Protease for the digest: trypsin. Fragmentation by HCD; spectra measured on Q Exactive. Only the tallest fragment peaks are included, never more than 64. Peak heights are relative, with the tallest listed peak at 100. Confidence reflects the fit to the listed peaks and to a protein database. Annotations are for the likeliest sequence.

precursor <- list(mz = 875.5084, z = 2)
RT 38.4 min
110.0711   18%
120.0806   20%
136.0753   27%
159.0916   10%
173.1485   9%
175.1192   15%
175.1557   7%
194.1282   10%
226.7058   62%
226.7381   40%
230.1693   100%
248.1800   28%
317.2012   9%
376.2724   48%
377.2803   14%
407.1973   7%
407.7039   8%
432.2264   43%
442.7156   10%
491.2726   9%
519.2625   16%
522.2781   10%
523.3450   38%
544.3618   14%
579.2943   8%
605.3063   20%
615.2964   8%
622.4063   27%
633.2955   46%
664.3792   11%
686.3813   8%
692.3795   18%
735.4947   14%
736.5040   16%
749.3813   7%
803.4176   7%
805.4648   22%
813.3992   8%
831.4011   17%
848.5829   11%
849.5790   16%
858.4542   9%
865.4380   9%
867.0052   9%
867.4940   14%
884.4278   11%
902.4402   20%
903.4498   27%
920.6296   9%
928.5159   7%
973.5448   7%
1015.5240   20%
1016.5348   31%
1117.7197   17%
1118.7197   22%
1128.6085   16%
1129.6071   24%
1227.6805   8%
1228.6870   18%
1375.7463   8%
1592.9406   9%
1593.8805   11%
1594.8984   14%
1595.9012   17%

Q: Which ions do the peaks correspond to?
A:
| m/z | ion |
|---|---|
| 120.0806 | immonium F |
| 230.1693 | tag ion |
| 317.2012 | b1 |
| 376.2724 | y1 |
| 377.2803 | y1 13C |
| 432.2264 | b2 |
| 491.2726 | a3 |
| 519.2625 | b3 |
| 523.3450 | y2 |
| 605.3063 | a4 |
| 615.2964 | b4-H2O |
| 622.4063 | y3 |
| 633.2955 | b4 |
| 735.4947 | y4 |
| 803.4176 | a6 |
| 813.3992 | b6-H2O |
| 831.4011 | b6 |
| 848.5829 | y5 |
| 867.0052 | p-NH3 2+ |
| 867.4940 | p-NH3 2+ 13C |
| 884.4278 | b7-H2O |
| 902.4402 | b7 |
| 1015.5240 | b8 |
| 1117.7197 | y8 |
| 1118.7197 | y8 13C |
| 1128.6085 | b9 |
| 1227.6805 | b10 |

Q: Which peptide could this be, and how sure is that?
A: (tmt)-SDSNPTALLVFK(tmt)
Conf.: near certain, 99%